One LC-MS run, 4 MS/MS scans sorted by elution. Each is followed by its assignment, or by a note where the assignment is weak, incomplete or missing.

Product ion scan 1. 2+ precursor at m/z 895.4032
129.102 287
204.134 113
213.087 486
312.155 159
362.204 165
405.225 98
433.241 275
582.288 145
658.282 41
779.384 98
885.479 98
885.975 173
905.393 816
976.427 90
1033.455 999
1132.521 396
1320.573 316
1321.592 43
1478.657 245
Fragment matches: 405.225 -> y(3) +VMR | 905.393 -> y(8) | 976.427 -> y(9) +A | 1033.455 -> y(10) +G | 1132.521 -> y(11) +V | 1320.573 -> y(13) +GM | 1478.657 -> y(15) +GT | 213.087 -> b(2) +PD | 312.155 -> b(3) +V | 658.282 -> b(7)
Leading candidate: PDVGTGMVGAPAC(cam)GDVMR - 90%
Monoisotopic mass: 1788.7957 Da
Precursor mass error: -2.2 ppm
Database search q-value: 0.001
Taxon: Pseudomonas putida
Residues whose order the peaks leave open: P1-D2, G4-T5, G6-M7, P11-D15, V16-R18

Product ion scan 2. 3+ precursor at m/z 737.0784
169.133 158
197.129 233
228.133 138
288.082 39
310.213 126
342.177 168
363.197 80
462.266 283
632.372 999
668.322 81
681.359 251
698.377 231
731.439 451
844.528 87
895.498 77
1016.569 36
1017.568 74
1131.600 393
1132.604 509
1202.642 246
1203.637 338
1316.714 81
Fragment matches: 363.197 -> y(3) +TSR | 462.266 -> y(4) +V | 632.372 -> y(6) +GI | 731.439 -> y(7) +V | 844.528 -> y(8) +L | 1016.569 -> y(10) +GD | 1131.600 -> y(11) +N(deam) | 1202.642 -> y(12) +A | 228.133 -> b(2) +LN | 342.177 -> b(3) +N | 698.377 -> b(7) | 681.359 -> b(7)-NH3 | 169.133 -> int. VP-CO | 197.129 -> int. VP | 288.082 -> int. N(deam)GD | 310.213 -> int. PVL | 1132.604 -> y(11) 13C | 1203.637 -> y(12) 13C
Leading candidate: LNNISGVPVLAN(deam)GDLVGIVTSR - 40%; or something else - 60%

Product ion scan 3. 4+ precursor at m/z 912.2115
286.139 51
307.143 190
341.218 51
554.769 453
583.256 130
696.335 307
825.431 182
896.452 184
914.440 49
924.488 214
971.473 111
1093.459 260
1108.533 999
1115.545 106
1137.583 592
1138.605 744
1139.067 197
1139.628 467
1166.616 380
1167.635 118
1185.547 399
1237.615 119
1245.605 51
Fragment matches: 307.143 -> y(2) +C(cam)K | 583.256 -> y(4) +FE | 696.335 -> y(5) +L | 896.452 -> y(7) +SI | 1108.533 -> y(9) +PD | 554.769 -> y(9)^2+ | 1137.583 -> y(20)^2+ | 341.218 -> b(3) +VLQ | 914.440 -> b(9) | 1185.547 -> b(12) +GVD
Leading candidate: VLQAGGDC(cam)LGVDLAPGTYHGLVVLEPDSILFEC(cam)K at M+3 - 90%
Monoisotopic mass: 3641.8110 Da
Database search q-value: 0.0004
Taxon: Pseudomonas putida
Residues whose order the peaks leave open: V1-Q3, A4-L9, G10-D12, L13-A14, P15-E25, P26-D27, S28-I29, F31-E32, C33-K34

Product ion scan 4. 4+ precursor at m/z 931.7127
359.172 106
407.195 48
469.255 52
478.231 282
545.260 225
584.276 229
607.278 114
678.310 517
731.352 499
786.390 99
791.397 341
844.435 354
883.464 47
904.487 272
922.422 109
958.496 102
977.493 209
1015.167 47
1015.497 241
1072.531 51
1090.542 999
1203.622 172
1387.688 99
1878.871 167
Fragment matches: 407.195 -> y(3) +MEK | 478.231 -> y(4) +A | 607.278 -> y(5) +E | 678.310 -> y(6) +A | 791.397 -> y(7) +I | 904.487 -> y(8) +I | 1090.542 -> y(10) +GE | 1203.622 -> y(11) +I | 1015.497 -> b(30)^3+ | 1072.531 -> y(10)-H2O
Leading candidate: NLSKPC(cam)SDSKAIAQVGTISANSDSSIGEIIAEAMEK at M+2 - 50%; or N(deam)LSKPC(cam)SDSKAIAQVGTISANSDSSIGEIIAEAMEK at M+1 - 5%; or something else - 45%

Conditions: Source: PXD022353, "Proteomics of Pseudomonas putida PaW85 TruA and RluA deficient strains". Source species: Pseudomonas putida KT2440. The proteins were cleaved with trypsin. Source instrument: LTQ Orbitrap XL.